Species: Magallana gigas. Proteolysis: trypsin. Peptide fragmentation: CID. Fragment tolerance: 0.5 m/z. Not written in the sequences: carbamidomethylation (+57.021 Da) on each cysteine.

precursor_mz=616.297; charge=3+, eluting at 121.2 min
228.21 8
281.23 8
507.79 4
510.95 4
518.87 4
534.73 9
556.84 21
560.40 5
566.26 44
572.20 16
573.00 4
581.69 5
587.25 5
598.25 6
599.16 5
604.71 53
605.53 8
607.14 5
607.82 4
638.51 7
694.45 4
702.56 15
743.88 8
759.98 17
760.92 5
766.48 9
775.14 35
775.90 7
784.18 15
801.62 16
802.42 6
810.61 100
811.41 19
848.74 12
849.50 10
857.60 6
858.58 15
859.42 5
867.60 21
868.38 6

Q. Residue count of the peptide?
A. Peptide length = 15 residues.

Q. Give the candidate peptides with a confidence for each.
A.
1. LNTDQYPLHFHSLFD 0.99

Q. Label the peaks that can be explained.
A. 810.61 -> y13++; 775.14 -> b13-H2O++; 867.60 -> y14++; 556.84 -> y9++; 759.98 -> y12++; 572.20 -> b5+ or b14+++; 801.62 -> y13-H2O++; 858.58 -> y14-H2O++; 784.18 -> b13++; 702.56 -> y11++; 848.74 -> b14-H2O++; 281.23 -> y2+; 228.21 -> b2+; 638.51 -> y10++; 857.60 -> b14++

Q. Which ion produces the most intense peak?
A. m/z 810.61 is labelled y13++, which refers to the last 13 residues (TDQYPLHFHSLFD), charge 2+.

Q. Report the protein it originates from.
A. NADH dehydrogenase [ubiquinone] 1 alpha subcomplex subunit 8 (CGI_10012428, K1RNS1), residues 122 to 136.

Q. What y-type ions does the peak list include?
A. y2, y9, y10, y11, y12, y13 and y14.